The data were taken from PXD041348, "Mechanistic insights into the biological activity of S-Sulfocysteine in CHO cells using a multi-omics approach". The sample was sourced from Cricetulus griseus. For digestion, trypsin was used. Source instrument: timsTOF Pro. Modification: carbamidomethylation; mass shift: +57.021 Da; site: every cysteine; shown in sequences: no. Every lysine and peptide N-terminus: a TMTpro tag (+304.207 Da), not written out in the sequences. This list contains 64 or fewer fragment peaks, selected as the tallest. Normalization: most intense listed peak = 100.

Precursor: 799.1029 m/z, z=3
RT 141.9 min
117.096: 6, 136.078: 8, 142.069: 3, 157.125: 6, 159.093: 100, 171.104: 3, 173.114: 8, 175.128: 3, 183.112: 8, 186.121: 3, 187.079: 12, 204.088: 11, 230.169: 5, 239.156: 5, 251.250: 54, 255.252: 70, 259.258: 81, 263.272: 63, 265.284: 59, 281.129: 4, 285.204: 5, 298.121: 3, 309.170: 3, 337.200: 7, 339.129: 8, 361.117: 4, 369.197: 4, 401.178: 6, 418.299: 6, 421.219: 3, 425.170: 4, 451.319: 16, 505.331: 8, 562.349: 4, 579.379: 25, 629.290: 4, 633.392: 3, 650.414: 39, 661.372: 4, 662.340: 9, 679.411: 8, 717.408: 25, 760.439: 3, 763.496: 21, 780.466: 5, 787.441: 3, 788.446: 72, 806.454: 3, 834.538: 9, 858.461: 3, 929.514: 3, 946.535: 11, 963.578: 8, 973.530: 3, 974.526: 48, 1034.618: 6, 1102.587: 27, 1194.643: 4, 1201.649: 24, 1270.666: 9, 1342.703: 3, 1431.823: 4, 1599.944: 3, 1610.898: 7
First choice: ISPDAWQVCAEALAQK [near certain]
Modified residues: only the fixed ones; Molecular formula: C94[13C]14H173N23[15N]4O31S; Share of listed intensity explained: 46%; Bond coverage: 14 of 15; Measured neutral mass: 2394.287 Da; Residues the ladder does not order: P3-D4
Labelled peaks:
117.096: 6 = ?, 136.078: 8 = ?, 142.069: 3 = ?, 157.125: 6 = ?, 159.093: 100 = imm(W), 171.104: 3 = ?, 173.114: 8 = ?, 175.128: 3 = ?, 183.112: 8 = ?, 186.121: 3 = ?, 187.079: 12 = ?, 204.088: 11 = ?, 230.169: 5 = ?, 239.156: 5 = ?, 251.250: 54 = ?, 255.252: 70 = ?, 259.258: 81 = ?, 263.272: 63 = ?, 265.284: 59 = ?, 281.129: 4 = ?, 285.204: 5 = ?, 298.121: 3 = ?, 309.170: 3 = ?, 337.200: 7 = ?, 339.129: 8 = ?, 361.117: 4 = int CAE, 369.197: 4 = ?, 401.178: 6 = ?, 418.299: 6 = b1, 421.219: 3 = ?, 425.170: 4 = ?, 451.319: 16 = y1, 505.331: 8 = b2, 562.349: 4 = y2-17, 579.379: 25 = y2, 629.290: 4 = ?, 633.392: 3 = y3-17, 650.414: 39 = y3, 661.372: 4 = ?, 662.340: 9 = ?, 679.411: 8 = ?, 717.408: 25 = b4, 760.439: 3 = ?, 763.496: 21 = y4, 780.466: 5 = ?, 787.441: 3 = ?, 788.446: 72 = b5, 806.454: 3 = ?, 834.538: 9 = y5, 858.461: 3 = ?, 929.514: 3 = ?, 946.535: 11 = a6, 963.578: 8 = y6, 973.530: 3 = ?, 974.526: 48 = b6, 1034.618: 6 = y7, 1102.587: 27 = b7, 1194.643: 4 = y8, 1201.649: 24 = b8, 1270.666: 9 = ?, 1342.703: 3 = ?, 1431.823: 4 = ?, 1599.944: 3 = ?, 1610.898: 7 = ?